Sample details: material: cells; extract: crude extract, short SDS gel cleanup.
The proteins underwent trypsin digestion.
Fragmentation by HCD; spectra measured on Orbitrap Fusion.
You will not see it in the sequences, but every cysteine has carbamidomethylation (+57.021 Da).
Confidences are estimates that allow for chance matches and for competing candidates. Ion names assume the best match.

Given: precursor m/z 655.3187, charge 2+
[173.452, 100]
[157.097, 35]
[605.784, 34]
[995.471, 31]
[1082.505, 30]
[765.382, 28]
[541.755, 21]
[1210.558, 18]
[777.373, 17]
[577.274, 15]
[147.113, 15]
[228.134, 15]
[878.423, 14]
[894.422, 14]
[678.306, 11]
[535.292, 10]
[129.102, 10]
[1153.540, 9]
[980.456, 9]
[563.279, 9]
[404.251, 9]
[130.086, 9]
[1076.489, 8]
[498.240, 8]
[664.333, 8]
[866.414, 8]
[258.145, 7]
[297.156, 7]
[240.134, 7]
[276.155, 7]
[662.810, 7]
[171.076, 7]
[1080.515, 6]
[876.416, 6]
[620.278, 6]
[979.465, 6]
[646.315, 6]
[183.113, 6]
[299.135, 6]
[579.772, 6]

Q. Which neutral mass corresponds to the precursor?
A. It comes to 1308.623 Da, via (m/z − 1.00728) × 2.

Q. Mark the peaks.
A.
a2	129.102
y1-NH3	130.086
y1	147.113
b2	157.097
b3	228.134
y2-H2O	258.145
y2	276.155
b4-H2O	297.156
y3	404.251
y8^2	498.240
y4	535.292
y9^2	541.755
y10^2	577.274
y11^2	605.784
y5	664.333
y6	765.382
y7-H2O	876.416
y7	894.422
y8	995.471
y9	1082.505
y10	1153.540
y11	1210.558

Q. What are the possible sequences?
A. VGASTETEMKEK
Match confidence: very strong, 99%
Also possible: none close

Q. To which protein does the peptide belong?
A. Chaperonin GroEL (groL, A0AA86AMM9, Sulfurospirillum multivorans), residues 380 to 391.

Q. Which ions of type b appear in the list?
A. b2 and b3.

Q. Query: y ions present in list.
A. y1, y2, y3, y4, y5, y6, y7, y8, y9, y10 and y11.

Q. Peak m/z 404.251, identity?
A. The signal at m/z 404.251 is annotated y3: the last 3 residues (KEK), charge 1+.